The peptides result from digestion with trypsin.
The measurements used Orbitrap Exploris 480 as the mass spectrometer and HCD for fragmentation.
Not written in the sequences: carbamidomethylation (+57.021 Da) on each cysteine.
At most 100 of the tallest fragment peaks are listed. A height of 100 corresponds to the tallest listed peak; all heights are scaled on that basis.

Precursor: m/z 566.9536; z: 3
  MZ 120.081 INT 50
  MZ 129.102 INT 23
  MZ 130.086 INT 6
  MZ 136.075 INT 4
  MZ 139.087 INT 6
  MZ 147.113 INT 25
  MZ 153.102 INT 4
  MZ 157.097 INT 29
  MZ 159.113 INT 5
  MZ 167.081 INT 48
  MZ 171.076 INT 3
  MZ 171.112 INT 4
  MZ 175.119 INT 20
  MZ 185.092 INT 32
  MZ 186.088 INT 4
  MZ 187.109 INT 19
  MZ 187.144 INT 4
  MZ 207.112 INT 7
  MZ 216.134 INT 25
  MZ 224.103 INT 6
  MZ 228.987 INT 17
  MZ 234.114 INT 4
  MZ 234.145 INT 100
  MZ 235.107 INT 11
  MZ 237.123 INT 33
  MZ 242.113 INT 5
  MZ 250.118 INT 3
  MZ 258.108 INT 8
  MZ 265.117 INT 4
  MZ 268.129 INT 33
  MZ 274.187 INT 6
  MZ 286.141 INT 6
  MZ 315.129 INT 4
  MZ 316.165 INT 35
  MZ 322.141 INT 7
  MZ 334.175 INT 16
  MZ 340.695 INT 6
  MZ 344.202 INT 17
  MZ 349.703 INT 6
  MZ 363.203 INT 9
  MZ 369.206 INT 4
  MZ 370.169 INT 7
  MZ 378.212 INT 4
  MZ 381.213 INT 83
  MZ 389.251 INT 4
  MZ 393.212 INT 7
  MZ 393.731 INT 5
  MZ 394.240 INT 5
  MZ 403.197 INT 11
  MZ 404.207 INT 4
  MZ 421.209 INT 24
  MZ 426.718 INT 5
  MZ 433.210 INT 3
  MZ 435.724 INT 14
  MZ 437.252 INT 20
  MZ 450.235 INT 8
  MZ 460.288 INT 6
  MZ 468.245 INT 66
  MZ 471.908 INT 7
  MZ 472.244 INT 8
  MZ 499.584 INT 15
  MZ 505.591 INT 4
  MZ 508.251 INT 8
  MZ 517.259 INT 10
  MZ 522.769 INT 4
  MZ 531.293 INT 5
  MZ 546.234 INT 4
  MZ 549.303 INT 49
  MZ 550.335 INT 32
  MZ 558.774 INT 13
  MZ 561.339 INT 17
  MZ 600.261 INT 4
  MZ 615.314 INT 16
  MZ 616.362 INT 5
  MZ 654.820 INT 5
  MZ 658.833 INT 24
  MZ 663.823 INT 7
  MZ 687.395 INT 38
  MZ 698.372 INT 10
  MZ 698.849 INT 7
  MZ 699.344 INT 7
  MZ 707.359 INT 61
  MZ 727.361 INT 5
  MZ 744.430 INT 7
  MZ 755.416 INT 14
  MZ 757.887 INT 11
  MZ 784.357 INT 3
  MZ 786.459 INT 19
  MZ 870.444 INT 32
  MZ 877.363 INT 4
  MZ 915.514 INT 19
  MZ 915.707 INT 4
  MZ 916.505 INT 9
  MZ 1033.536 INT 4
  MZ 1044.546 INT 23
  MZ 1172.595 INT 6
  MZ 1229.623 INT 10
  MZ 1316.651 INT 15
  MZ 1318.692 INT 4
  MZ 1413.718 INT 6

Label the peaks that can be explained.
136.075: Y immonium, 157.097: a2, 167.081: b2-H2O, 175.119: y1, 185.092: b2, 224.103: internal PSG-H2O, 242.113: internal PSG, 268.129: b3-H2O, 274.187: y2, 286.141: b3, 315.129: internal GQE, 344.202: y5²⁺, 370.169: internal PSGQ, 393.731: y6²⁺, 437.252: y3, 471.908: y12³⁺, 472.244: y12³⁺ isotope, 505.591: y13³⁺, 522.769: y8²⁺, 550.335: y4, 615.314: y10²⁺, 658.833: y11²⁺, 687.395: y5, 698.849: y12-NH3²⁺, 699.344: y12-NH3²⁺ isotope, 707.359: y12²⁺, 757.887: y13²⁺, 784.357: b8, 786.459: y6, 915.514: y7, 1044.546: y8, 1172.595: y9, 1229.623: y10, 1316.651: y11, 1413.718: y12

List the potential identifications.
PSTPSGQEEVHLYVR
Conf.: 99%
Alternative assignments: none